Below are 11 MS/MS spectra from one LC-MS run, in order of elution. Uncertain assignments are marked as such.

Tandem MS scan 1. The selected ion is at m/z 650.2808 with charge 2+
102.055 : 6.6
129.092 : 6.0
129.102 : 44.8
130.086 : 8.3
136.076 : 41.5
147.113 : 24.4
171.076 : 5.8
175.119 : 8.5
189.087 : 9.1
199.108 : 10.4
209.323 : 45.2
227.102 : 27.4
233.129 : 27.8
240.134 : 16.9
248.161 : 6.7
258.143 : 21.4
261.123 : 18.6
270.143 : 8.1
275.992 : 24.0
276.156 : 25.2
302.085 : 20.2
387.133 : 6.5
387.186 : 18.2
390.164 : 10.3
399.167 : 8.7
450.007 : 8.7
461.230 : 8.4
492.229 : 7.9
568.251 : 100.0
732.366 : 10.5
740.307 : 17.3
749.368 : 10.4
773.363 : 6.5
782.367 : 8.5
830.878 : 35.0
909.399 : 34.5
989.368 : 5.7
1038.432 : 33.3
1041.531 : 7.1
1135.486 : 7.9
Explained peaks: no ion series assigned
Possible identities: none found

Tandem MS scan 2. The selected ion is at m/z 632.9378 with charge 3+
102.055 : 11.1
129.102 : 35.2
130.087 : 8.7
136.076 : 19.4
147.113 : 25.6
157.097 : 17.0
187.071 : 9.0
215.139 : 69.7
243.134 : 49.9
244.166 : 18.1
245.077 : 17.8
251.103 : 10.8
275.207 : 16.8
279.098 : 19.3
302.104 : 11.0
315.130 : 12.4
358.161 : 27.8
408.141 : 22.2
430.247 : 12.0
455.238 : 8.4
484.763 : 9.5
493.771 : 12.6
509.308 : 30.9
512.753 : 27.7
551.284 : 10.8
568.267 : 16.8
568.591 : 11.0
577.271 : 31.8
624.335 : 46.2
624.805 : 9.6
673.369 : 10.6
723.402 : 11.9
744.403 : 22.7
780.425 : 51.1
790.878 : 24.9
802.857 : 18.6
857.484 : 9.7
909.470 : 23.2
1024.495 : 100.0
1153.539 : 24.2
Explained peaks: no ion series assigned
Possible identities: none found
Several fragments fit a peptide of similar m/z: YDEIAKDWPK, 2+, precursor 632.81. Ions: 147.113 = y1; 244.166 = y2; 279.098 = b2; 408.141 = b3; 430.247 = y3; 673.369 = y5; 744.403 = y6; 857.484 = y7

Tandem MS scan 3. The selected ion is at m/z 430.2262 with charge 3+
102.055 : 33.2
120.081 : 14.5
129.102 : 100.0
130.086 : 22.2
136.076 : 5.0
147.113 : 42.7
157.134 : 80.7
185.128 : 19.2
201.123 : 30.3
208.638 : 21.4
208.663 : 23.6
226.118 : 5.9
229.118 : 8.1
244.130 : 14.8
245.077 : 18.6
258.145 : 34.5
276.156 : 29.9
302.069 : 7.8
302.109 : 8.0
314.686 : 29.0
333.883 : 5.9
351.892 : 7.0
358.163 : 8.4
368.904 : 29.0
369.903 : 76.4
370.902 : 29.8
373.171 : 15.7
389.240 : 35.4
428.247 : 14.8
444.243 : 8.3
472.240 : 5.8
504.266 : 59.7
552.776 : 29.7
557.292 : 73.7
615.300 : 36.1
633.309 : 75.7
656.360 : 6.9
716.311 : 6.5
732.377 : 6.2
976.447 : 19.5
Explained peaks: 102.055 = immonium E; 129.102 = y1-H2O; 130.086 = y1-NH3; 147.113 = y1; 258.145 = y2-H2O; 276.156 = y2; 358.163 = int. EVE; 428.247 = b4; 504.266 = y4; 557.292 = b5; 615.300 = y5-H2O; 633.309 = y5; 656.360 = b6; 732.377 = y6
Possible identities:
* KAEVEVEVEEK, highly likely, 90%
Calculated mass: 1287.6558 Da
Error: +0.7 ppm

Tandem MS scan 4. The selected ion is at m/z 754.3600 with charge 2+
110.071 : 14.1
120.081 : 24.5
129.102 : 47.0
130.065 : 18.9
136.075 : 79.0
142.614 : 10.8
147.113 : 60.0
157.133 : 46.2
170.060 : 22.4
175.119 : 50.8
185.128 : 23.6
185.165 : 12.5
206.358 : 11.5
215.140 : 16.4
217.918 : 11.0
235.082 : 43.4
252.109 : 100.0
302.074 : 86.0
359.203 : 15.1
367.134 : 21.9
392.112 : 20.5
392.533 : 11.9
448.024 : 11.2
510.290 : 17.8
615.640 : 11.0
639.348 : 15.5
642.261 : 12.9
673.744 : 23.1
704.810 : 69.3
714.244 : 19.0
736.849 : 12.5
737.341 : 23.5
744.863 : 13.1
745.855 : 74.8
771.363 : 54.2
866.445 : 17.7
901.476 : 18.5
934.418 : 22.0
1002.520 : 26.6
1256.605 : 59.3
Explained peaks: 110.071 = immonium H; 120.081 = immonium F; 129.102 = y1-H2O; 136.075 = immonium Y; 147.113 = y1; 235.082 = b2-NH3; 252.109 = b2; 367.134 = b3; 510.290 = y4; 642.261 = b5; 745.855 = precursor-NH3^2+; 866.445 = y7; 1256.605 = y10
Possible identities:
* NHDQFQVESYLK, more likely than not, 75%
* another sequence or form, less likely, 25%

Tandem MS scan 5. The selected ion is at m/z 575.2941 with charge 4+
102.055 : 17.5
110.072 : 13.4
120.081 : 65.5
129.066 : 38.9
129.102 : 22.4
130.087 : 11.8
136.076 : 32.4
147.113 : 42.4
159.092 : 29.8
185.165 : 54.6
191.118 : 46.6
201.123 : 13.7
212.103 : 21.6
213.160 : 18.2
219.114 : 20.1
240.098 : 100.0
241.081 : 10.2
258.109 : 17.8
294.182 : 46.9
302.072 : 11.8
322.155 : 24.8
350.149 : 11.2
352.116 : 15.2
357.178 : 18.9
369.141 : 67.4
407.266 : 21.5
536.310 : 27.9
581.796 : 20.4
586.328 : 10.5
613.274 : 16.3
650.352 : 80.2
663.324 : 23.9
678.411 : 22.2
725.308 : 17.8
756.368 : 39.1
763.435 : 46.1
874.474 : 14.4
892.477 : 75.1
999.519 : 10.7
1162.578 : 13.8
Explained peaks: no ion series assigned
Possible identities: none found

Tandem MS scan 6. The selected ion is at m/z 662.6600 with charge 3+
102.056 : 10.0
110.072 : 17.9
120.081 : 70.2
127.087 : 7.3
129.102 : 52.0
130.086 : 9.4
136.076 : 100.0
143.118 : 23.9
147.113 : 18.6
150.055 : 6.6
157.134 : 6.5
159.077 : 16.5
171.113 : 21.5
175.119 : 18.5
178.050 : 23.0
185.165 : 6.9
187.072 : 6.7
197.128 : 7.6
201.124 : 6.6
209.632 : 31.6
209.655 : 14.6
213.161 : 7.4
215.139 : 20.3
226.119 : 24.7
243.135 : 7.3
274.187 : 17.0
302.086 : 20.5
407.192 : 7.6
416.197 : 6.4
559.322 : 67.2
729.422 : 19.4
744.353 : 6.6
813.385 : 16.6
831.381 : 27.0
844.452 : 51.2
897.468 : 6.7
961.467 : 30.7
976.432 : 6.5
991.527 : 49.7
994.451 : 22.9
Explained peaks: 175.119 = y1; 201.124 = b2; 813.385 = b15^2+; 831.381 = b8
Possible identities:
* SISLDNSNNNNNKPIDAR, less likely, 30%
* another sequence or form, more likely than not, 70%

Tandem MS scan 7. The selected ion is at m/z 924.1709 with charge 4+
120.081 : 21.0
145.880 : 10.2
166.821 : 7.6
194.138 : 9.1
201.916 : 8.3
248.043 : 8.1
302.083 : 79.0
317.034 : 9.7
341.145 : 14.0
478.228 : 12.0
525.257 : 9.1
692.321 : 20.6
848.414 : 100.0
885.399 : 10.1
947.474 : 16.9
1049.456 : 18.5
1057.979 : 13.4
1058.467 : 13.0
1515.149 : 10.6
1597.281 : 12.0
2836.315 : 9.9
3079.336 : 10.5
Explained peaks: no ion series assigned
Possible identities: no reliable match

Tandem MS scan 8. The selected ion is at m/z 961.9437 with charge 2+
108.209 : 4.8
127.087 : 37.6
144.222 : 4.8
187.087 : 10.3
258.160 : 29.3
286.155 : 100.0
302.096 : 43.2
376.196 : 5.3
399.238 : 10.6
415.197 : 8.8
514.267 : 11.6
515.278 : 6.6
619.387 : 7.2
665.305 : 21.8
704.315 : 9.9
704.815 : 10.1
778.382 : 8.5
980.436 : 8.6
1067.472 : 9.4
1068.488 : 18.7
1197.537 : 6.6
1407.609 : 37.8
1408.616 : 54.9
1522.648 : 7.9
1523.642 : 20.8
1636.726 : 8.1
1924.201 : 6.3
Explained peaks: 258.160 = a2; 286.155 = b2; 399.238 = b3; 1067.472 = y12; 1068.488 = b10-NH3
Possible identities:
* REIGDPTSQTGSGSGSGSSR, about even, 60%
* another sequence or form, about even, 40%
Likely co-fragmented peptide: VWLDPNESSDISMANSR, 2+, precursor 960.94. Ions: 376.196 = y3; 514.267 = b4; 665.305 = y6; 1407.609 = y13; 1522.648 = y14

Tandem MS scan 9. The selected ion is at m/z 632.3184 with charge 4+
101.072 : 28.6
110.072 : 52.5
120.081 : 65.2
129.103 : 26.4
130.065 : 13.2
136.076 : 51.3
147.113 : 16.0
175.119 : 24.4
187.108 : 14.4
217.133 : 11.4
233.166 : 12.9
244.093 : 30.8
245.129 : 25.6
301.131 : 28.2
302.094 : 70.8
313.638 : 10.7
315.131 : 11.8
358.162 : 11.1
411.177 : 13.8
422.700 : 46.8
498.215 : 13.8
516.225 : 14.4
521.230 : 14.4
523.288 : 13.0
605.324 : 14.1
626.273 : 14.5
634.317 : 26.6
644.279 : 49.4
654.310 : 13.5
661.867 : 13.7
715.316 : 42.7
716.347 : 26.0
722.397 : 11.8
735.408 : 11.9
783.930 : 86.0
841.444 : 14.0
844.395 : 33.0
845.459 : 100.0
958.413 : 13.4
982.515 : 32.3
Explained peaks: no ion series assigned
Possible identities: unassigned

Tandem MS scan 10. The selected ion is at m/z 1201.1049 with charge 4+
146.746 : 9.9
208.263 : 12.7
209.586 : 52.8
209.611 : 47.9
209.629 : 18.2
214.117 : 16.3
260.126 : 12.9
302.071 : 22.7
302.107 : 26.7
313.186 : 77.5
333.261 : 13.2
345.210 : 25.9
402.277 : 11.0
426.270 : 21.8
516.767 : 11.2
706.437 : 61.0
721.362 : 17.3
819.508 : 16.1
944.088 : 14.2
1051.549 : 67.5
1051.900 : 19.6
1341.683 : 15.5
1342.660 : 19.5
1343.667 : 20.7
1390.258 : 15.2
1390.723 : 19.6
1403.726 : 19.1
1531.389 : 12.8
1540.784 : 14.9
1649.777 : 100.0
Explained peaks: no ion series assigned
Possible identities: no confident match

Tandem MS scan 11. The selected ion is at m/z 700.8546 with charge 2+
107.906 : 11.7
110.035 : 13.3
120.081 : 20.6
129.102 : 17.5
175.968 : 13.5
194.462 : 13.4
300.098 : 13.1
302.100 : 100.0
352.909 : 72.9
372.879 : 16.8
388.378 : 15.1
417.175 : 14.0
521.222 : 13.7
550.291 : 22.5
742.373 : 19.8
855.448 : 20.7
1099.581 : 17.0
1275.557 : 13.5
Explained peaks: 120.081 = immonium F; 550.291 = y8^2+; 742.373 = y5; 855.448 = y6; 1099.581 = y8
Possible identities:
* ETAPFLFC[+57.0215]IFR, highly likely, 85%
* another sequence or form, less likely, 15%
Calculated mass: 1399.6958 Da
Error: -0.9 ppm

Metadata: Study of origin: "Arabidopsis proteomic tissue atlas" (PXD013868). The specimen is from Arabidopsis thaliana. Proteins were cut into peptides with trypsin. The peptide ions were fragmented by HCD; the mass spectrometer was Q Exactive HF.